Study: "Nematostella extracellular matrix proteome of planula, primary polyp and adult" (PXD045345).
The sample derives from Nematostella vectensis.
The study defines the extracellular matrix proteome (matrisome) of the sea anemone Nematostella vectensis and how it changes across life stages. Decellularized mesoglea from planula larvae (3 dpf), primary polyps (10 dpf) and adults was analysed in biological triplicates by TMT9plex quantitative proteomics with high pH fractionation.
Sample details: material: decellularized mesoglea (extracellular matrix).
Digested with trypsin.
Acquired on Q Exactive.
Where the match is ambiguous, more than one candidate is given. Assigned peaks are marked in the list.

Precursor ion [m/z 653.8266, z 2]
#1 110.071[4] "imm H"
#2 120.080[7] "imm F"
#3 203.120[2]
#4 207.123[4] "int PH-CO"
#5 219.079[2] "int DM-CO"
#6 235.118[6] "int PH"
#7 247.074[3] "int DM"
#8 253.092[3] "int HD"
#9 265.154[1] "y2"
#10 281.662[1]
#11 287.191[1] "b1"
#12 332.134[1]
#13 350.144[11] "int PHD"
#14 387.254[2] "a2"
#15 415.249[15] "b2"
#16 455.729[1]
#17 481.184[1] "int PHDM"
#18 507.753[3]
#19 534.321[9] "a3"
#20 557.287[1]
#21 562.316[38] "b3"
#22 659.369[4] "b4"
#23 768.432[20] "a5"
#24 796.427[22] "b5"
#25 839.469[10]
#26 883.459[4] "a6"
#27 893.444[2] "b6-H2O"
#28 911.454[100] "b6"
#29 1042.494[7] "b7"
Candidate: [+229.1629]-GQFPHDMVF
Estimated confidence: 0.99
PTMs: a TMT 6/10/11-plex tag on the N-terminus; Elemental formula: C58[13C]4H88N13[15N]O15S; Precursor error: +0.6 ppm; Share of listed intensity explained: 93%; Bonds covered: 7 of 8; Protein match: Large ribosomal subunit protein eL6 (NEMVEDRAFT_v1g236919, A7S4S4); Species: Nematostella vectensis; Neutral mass: 1305.639 Da; Residues the ladder does not order: V8-F9